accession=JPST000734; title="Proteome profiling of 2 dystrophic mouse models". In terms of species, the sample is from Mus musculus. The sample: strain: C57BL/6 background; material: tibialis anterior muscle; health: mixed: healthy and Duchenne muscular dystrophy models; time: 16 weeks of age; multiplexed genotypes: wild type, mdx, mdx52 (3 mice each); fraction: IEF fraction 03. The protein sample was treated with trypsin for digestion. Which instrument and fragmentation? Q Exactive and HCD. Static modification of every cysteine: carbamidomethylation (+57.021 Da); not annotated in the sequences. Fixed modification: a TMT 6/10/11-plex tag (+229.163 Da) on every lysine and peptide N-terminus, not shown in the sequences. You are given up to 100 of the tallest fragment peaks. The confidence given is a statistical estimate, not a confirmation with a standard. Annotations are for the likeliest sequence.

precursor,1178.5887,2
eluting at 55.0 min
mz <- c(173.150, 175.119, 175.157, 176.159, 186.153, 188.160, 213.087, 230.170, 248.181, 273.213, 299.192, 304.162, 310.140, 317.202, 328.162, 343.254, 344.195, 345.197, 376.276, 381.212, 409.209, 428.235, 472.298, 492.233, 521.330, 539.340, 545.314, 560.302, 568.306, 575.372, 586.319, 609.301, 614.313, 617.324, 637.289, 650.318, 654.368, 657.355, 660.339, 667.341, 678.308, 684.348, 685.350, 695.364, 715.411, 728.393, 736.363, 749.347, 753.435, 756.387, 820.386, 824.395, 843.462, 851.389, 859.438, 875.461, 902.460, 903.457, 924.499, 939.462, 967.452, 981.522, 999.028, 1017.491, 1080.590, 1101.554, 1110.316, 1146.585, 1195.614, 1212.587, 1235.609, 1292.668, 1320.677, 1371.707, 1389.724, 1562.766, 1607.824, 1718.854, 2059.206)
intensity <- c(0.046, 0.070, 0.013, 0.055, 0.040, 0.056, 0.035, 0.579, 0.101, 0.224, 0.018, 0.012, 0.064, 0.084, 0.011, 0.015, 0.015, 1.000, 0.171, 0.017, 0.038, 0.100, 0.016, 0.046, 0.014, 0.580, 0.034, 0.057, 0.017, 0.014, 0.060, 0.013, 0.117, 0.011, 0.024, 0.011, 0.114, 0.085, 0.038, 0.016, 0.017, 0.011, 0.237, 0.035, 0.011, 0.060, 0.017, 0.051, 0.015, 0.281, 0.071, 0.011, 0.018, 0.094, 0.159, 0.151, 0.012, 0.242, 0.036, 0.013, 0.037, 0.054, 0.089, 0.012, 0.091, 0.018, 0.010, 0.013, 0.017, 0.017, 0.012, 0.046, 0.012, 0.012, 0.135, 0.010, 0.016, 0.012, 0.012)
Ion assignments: 376.276 y1 | 539.340 y2 | 654.368 y3 | 753.435 y4 | 924.499 y6 | 981.522 y7 | 1080.590 y8 | 1195.614 y9 | 1292.668 y10 | 1389.724 y11 | 695.364 y11^2 | 1607.824 y13 | 345.197 b1 | 492.233 b2 | 678.308 b3 | 749.347 b4 | 820.386 b5 | 967.452 b6 | 521.330 y2-H2O | 1371.707 y11-H2O | 428.235 b2-CH4SO | 614.313 b3-CH4SO | 685.350 b4-CH4SO | 756.387 b5-CH4SO | 903.457 b6-CH4SO | 1212.587 b9-CH4SO | 317.202 a1 | 650.318 a3 | 939.462 a6 | 1146.585 prec-CH4SO^2 | 213.087 int(PD) | 310.140 int(PPD) | 328.162 int(VGGN) | 409.209 int(PPDV) | 230.170 whole tag
Assignment: N[Deamidated]M[Oxidation]WAAFPPDVGGNVDYK (very high)
Molecular formula: C102[13C]8H160N22[15N]2O31S; Monoisotopic mass: 2355.1611 Da; Mass error: +0.7 ppm